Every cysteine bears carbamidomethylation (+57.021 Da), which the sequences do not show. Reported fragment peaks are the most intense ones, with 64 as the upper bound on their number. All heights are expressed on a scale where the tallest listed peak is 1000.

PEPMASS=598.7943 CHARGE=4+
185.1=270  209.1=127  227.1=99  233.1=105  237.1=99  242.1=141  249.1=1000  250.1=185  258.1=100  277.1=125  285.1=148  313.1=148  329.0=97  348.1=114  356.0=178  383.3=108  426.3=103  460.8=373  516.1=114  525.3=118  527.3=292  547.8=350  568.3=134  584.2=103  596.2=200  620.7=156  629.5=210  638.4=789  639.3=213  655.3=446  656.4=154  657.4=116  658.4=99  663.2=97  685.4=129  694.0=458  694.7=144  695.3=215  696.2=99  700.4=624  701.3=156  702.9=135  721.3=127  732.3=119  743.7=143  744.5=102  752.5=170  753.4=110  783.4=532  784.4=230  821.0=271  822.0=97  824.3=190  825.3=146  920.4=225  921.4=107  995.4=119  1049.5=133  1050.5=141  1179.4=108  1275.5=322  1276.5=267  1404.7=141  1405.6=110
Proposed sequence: YLQEAFHVEPEEHQQTLQR[Label:13C(6)15N(4)], 0.99
Modifications: a heavy SILAC label on R19; Elemental formula: C99[13C]6H156N26[15N]4O34; Backbone bonds with an ion: 13 of 18; Species: Homo sapiens; Measured neutral mass: 2391.148 Da
Assignments:
185.1=270 [y(1)]  209.1=127 [?]  227.1=99 [?]  233.1=105 [?]  237.1=99 [?]  242.1=141 [?]  249.1=1000 [a(2)]  250.1=185 [?]  258.1=100 [?]  277.1=125 [b(2)]  285.1=148 [?]  313.1=148 [y(2)]  329.0=97 [?]  348.1=114 [?]  356.0=178 [?]  383.3=108 [?]  426.3=103 [y(3)]  460.8=373 [y(7)(2+)]  516.1=114 [?]  525.3=118 [y(8)(2+)]  527.3=292 [y(4)]  547.8=350 [y(13)(3+)]  568.3=134 [?]  584.2=103 [?]  596.2=200 [?]  620.7=156 [?]  629.5=210 [?]  638.4=789 [y(10)(2+)]  639.3=213 [?]  655.3=446 [y(5)]  656.4=154 [y(5) isotope]  657.4=116 [?]  658.4=99 [?]  663.2=97 [b(11)-18(2+) or y(16)(3+)]  685.4=129 [?]  694.0=458 [b(17)(3+) or y(11)-18(2+)]  694.7=144 [?]  695.3=215 [?]  696.2=99 [?]  700.4=624 [?]  701.3=156 [?]  702.9=135 [y(11)(2+)]  721.3=127 [?]  732.3=119 [?]  743.7=143 [?]  744.5=102 [?]  752.5=170 [y(12)(2+)]  753.4=110 [?]  783.4=532 [y(6)]  784.4=230 [y(6) isotope]  821.0=271 [y(13)(2+)]  822.0=97 [?]  824.3=190 [?]  825.3=146 [?]  920.4=225 [y(7)]  921.4=107 [y(7) isotope]  995.4=119 [?]  1049.5=133 [y(8)]  1050.5=141 [?]  1179.4=108 [?]  1275.5=322 [y(10)]  1276.5=267 [y(10) isotope]  1404.7=141 [y(11)]  1405.6=110 [y(11) isotope]

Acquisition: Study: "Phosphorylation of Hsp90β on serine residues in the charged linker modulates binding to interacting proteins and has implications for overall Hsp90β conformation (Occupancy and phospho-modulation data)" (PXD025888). The specimen is from Homo sapiens. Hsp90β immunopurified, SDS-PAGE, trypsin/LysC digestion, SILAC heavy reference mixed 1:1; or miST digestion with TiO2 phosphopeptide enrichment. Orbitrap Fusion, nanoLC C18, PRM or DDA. The spectra were recorded on Orbitrap Fusion. Fragments were measured at unit resolution, so match them within 0.5 m/z.